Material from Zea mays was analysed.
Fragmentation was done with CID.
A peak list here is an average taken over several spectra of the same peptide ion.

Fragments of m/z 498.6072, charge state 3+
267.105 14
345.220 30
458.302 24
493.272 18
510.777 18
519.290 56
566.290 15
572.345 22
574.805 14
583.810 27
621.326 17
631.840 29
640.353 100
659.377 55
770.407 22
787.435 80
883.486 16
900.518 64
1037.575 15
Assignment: DVLEHLQSNLGLR
Probability correct: 99%
Backbone bonds with an ion: 9 of 12
Order not fixed by the main ion series: D1-V2, G11-R13
Labelled peaks:
267.105 14 internal-EH
345.220 30 y_3
458.302 24 y_4
493.272 18 internal-LEHL
510.777 18 y_9-17(2+)
519.290 56 y_9(2+)
566.290 15 b_10-18(2+)
572.345 22 y_5
574.805 14 y_10-18(2+)
583.810 27 y_10(2+)
621.326 17 n/a
631.840 29 y_11-17(2+)
640.353 100 y_11(2+)
659.377 55 y_6
770.407 22 y_7-17
787.435 80 y_7
883.486 16 y_8-17
900.518 64 y_8
1037.575 15 y_9